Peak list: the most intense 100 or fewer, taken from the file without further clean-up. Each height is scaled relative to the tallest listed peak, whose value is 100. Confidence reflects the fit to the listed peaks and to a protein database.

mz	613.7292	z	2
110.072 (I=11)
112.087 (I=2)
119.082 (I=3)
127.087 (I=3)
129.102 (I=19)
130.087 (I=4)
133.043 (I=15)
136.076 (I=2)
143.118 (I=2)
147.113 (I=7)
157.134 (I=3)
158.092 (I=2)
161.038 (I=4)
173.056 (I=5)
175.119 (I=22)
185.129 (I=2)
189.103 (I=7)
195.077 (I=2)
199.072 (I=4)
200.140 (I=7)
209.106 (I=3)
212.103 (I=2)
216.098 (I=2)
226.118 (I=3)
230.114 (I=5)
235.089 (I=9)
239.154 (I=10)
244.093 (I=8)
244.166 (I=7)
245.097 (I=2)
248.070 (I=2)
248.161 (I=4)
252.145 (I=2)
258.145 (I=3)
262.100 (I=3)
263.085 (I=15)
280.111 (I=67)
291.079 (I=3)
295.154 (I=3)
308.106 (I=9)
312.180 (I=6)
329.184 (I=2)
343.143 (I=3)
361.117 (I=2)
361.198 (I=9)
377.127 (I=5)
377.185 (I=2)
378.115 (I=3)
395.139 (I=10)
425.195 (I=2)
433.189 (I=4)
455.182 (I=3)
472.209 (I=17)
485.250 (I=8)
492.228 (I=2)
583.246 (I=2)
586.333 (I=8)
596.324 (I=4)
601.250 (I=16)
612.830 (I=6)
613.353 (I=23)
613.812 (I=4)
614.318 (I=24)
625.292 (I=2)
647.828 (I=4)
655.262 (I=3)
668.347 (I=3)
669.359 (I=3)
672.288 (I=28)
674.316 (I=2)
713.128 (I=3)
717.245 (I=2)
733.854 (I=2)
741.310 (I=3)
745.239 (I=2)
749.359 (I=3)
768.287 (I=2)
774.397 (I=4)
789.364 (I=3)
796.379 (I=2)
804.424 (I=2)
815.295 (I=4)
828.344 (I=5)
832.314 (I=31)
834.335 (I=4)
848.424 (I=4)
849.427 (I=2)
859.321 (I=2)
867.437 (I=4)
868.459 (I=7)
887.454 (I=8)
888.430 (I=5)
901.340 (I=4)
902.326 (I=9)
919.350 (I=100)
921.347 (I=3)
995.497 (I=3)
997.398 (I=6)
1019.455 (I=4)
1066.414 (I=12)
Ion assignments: 110.07 -> imm. H | 112.09 -> imm. R-NH3 | 133.04 -> a1 | 158.09 -> y1-NH3 | 175.12 -> y1 | 248.07 -> int SC(+57.02) | 280.11 -> a2 | 295.15 -> y2-NH3 | 308.11 -> b2 | 312.18 -> y2 | 361.12 -> int C(+57.02)AE | 377.13 -> b3-H2O | 395.14 -> b3 | 455.18 -> y3-NH3 | 472.21 -> y3 | 583.25 -> y4-H2O | 601.25 -> y4 | 655.26 -> y5-NH3 | 672.29 -> y5 | 815.30 -> y6-NH3 | 832.31 -> y6 | 901.34 -> y7-H2O | 902.33 -> y7-NH3 | 919.35 -> y7 | 1066.41 -> y8
ID: C(+57.02)FSC(+57.02)AEC(+57.02)HR
Assignment confidence: confident, 99%
Runners-up: none close
Mods: carbamidomethylation on C1, carbamidomethylation on C4 and carbamidomethylation on C7; Monoisotopic mass: 1225.4427 Da; Share of listed intensity explained: 52%; Backbone bonds with an ion: 8 of 8; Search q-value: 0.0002; Protein: Muscle LIM protein Mlp84B isoform X1 (411285, A0A7M7IM42); Organism: Apis mellifera; Precursor neutral mass: 1225.444 Da; Order not shown by the fragments: none

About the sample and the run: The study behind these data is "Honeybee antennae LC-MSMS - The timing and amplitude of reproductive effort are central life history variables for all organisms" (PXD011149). The sample under study is from Apis mellifera. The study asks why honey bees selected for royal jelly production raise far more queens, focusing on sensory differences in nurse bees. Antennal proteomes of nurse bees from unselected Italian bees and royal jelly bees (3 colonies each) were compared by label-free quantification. Peptides were produced with trypsin as the protease. Instrument = Q Exactive.